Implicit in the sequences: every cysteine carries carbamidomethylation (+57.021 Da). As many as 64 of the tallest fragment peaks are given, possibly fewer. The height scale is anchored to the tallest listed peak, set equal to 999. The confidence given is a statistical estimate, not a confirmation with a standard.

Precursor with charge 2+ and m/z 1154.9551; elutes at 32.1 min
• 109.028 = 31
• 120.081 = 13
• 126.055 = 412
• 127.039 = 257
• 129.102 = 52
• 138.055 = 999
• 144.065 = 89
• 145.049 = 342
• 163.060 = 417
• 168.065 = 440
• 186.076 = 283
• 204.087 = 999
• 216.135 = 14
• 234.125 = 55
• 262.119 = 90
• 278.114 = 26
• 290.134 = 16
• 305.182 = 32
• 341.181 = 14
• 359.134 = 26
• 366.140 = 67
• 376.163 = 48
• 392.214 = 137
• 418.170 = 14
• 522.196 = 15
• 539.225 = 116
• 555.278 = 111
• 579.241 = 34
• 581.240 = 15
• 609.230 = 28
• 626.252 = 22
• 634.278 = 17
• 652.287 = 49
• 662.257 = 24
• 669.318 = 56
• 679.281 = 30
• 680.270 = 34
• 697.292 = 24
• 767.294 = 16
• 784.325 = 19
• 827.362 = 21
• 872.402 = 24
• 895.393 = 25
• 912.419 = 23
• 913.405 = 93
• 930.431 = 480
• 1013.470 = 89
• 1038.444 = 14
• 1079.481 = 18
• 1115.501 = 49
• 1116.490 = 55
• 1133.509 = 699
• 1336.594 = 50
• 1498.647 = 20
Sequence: NFN[+1378.4757]YSASK, 90%
Formula: C93H145N13O54 | Calculated monoisotopic mass: 2307.9000 Da | Share of listed intensity explained: 72% | Source protein: Inactive pancreatic lipase-related protein 1 (Pnliprp1, Q5BKQ4) | Taxon: Mus musculus | Neutral mass: 2307.896 Da | Stretches of unproven order: N1-F2
Fragment assignments:
• 109.028 = 31 "?"
• 120.081 = 13 "imm(F)"
• 126.055 = 412 "?"
• 127.039 = 257 "?"
• 129.102 = 52 "y1-H2O"
• 138.055 = 999 "ox HexNAc fragment"
• 144.065 = 89 "ox HexNAc fragment"
• 145.049 = 342 "?"
• 163.060 = 417 "?"
• 168.065 = 440 "ox HexNAc-2H2O"
• 186.076 = 283 "ox HexNAc-H2O"
• 204.087 = 999 "ox HexNAc"
• 216.135 = 14 "y2-H2O"
• 234.125 = 55 "a2"
• 262.119 = 90 "b2"
• 278.114 = 26 "internal NY"
• 290.134 = 16 "?"
• 305.182 = 32 "y3"
• 341.181 = 14 "?"
• 359.134 = 26 "b3-NH3"
• 366.140 = 67 "ox HexHexNAc"
• 376.163 = 48 "b3"
• 392.214 = 137 "y4"
• 418.170 = 14 "?"
• 522.196 = 15 "b4-NH3"
• 539.225 = 116 "b4"
• 555.278 = 111 "y5"
• 579.241 = 34 "?"
• 581.240 = 15 "?"
• 609.230 = 28 "b5-NH3"
• 626.252 = 22 "b5"
• 634.278 = 17 "?"
• 652.287 = 49 "y6-NH3"
• 662.257 = 24 "?"
• 669.318 = 56 "y6"
• 679.281 = 30 "b6-H2O"
• 680.270 = 34 "b6-NH3"
• 697.292 = 24 "b6"
• 767.294 = 16 "b7-NH3"
• 784.325 = 19 "b7"
• 827.362 = 21 "?"
• 872.402 = 24 "?"
• 895.393 = 25 "?"
• 912.419 = 23 "?"
• 913.405 = 93 "?"
• 930.431 = 480 "Y0"
• 1013.470 = 89 "?"
• 1038.444 = 14 "?"
• 1079.481 = 18 "?"
• 1115.501 = 49 "?"
• 1116.490 = 55 "?"
• 1133.509 = 699 "Y1"
• 1336.594 = 50 "Y2"
• 1498.647 = 20 "Y3"

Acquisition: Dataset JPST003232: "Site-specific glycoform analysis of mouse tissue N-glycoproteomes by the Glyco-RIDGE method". The sample was obtained from Mus musculus. The study maps site-specific N-glycoforms across six mouse tissues (kidney, liver, pancreas, spleen, stomach, testis) to compare glycan heterogeneity between tissues. It uses an MS1-based glycopeptide detection method (Glyco-RIDGE). Glycopeptides were desialylated and some were fractionated on reversed-phase (ODS) before LC-MS. Sample conditions: material: pancreas. Protease: trypsin. Source instrument: LTQ Orbitrap Velos.